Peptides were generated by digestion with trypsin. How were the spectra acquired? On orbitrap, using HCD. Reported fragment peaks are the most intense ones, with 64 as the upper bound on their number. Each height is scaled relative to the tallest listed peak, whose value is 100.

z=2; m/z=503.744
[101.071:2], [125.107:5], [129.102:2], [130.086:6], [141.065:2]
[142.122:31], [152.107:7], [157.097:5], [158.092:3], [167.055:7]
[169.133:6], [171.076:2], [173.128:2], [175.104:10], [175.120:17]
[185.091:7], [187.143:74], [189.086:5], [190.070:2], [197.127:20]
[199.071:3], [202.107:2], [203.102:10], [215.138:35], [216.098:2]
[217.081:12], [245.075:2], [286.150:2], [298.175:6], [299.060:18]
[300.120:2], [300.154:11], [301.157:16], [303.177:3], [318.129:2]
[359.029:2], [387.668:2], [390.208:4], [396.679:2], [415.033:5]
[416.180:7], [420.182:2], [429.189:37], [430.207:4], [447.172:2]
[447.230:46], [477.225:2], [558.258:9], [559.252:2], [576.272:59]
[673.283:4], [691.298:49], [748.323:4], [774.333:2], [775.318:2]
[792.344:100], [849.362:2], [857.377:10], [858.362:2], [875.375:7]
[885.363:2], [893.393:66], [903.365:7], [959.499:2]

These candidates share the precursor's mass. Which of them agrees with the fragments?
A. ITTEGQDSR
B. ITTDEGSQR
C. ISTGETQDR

Answer: B
Match counts for b and y ions: 6 for A, 10 for B and 2 for C.

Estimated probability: 0.99
Matched peaks:
mz,ion
792.34,y7
187.14,a2
893.39,y8
576.27,y5
691.30,y6
447.23,y4
215.14,b2
197.13,b2-H2O
175.12,y1
217.08,TD internal
203.10,TT internal
558.26,y5-H2O
875.38,y8-H2O
185.09,TT-H2O internal
298.18,b3-H2O
189.09,TD-CO internal
390.21,y3
430.21,y4-NH3
673.28,y6-H2O
303.18,y2
158.09,y1-NH3
199.07,TD-H2O internal
447.17,TTDE internal
775.32,y7-NH3
286.15,y2-NH3
387.67,y7-H2O^2
774.33,y7-H2O
245.08,DE internal
300.12,TTD-H2O internal
101.07,imm Q
318.13,TTD internal
396.68,y7^2
216.10,SQ internal